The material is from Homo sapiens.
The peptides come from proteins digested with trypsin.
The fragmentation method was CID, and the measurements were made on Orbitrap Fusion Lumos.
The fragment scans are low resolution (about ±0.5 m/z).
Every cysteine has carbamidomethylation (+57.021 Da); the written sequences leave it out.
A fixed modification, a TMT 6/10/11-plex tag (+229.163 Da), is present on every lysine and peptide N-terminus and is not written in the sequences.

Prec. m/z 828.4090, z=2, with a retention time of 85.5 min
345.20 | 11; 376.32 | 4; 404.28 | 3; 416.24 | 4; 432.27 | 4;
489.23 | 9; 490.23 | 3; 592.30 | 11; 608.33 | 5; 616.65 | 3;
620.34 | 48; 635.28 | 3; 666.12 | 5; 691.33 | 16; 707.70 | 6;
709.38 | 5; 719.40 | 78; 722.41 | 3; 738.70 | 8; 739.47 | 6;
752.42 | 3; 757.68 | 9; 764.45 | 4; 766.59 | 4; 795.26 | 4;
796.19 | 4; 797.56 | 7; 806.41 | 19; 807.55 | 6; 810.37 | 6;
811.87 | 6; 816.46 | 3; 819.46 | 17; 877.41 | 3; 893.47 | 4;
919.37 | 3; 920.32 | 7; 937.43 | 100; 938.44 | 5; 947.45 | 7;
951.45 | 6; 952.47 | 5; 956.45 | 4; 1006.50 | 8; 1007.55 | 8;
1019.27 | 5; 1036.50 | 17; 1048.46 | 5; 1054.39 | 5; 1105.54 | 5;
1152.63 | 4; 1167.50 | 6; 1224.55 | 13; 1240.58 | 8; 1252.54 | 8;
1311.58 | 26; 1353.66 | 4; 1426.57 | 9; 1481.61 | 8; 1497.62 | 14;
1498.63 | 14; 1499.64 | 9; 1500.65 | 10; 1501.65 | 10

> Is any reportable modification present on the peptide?
No modifications to list.

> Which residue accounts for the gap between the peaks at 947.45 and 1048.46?
The gap equals 101.01 and corresponds to threonine (T), which has a residue mass of 101.05.

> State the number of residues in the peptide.
The peptide has 13 residues.

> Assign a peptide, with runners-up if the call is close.
DSGMVPMTGFTQR
Reliability: confident, 99%

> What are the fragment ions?
345.20 = b(1), 432.27 = b(2), 489.23 = b(3), 490.23 = b(3) iso1, 592.30 = a(4), 608.33 = y(5), 620.34 = b(4), 691.33 = a(5) or y(6)-H2O, 709.38 = y(6), 719.40 = b(5), 816.46 = b(6), 819.46 = parent-H2O^2+, 919.37 = y(8)-H2O, 920.32 = y(8)-NH3, 937.43 = y(8), 938.44 = y(8) iso1, 947.45 = b(7), 1036.50 = y(9), 1048.46 = b(8), 1105.54 = b(9), 1167.50 = y(10), 1224.55 = y(11), 1252.54 = b(10), 1311.58 = y(12), 1353.66 = b(11), 1481.61 = b(12)

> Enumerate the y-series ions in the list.
y5, y6, y8, y9, y10, y11 and y12.

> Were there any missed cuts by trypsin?
There are none.

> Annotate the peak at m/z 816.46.
For m/z 816.46, the assignment is b(6): the first 6 residues (DSGMVP), charge 1+.

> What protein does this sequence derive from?
Muskelin (MKLN1, Q9UL63), residues 505 to 517.